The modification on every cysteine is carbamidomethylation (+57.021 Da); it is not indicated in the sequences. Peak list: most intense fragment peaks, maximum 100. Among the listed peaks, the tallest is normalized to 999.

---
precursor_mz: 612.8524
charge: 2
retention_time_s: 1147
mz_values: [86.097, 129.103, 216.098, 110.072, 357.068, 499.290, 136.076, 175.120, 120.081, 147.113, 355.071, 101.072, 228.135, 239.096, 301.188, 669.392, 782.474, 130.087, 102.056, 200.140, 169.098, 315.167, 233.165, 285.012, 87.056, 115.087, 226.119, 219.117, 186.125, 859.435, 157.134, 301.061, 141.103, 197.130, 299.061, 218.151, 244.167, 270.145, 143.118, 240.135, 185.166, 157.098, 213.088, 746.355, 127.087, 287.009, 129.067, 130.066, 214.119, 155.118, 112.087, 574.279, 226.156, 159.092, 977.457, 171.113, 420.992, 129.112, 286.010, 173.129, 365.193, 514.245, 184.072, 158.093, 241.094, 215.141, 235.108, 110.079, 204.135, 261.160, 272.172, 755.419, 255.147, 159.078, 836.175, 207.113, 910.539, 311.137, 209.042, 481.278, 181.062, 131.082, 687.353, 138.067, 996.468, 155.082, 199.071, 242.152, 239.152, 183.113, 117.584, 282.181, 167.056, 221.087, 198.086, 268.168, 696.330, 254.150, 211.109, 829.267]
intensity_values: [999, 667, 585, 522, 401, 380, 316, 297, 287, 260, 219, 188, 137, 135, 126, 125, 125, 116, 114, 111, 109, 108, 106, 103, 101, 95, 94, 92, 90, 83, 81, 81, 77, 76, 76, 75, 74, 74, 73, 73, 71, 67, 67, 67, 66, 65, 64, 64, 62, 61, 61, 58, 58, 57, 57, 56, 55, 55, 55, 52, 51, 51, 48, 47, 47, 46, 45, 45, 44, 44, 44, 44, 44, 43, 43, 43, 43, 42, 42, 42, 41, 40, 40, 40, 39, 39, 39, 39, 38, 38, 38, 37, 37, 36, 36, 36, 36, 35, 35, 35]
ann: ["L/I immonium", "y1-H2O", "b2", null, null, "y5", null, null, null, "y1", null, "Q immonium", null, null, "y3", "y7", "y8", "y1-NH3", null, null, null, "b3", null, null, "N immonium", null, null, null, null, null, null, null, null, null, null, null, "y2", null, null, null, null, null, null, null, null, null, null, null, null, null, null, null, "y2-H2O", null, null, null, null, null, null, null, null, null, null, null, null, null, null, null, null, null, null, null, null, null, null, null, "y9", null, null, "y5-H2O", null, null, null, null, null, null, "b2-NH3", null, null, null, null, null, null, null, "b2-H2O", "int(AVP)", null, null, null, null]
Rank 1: TNVQLAVPTGPK (99%)
Mods: none; Elemental formula: C54H93N15O17; Mass error: +2.3 ppm; Taxon: Nitrospira moscoviensis; Precursor neutral mass: 1223.690 Da; Order not shown by the fragments: T1-N2, A6-V7, P8-T9

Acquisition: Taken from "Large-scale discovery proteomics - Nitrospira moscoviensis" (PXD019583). Sample from Nitrospira moscoviensis. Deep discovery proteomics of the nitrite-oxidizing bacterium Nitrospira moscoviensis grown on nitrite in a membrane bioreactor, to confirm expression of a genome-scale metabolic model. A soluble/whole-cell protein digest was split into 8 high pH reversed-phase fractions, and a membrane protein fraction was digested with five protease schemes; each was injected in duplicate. Recorded for this sample: strain: M-1; genome: NZ_CP011801.1; material: cells; medium: NOB mineral salts medium with nitrite; setting: membrane bioreactor, steady state; extract: membrane protein fraction (DDM solubilised). The proteins were cleaved with trypsin. MS/MS acquired on Q Exactive.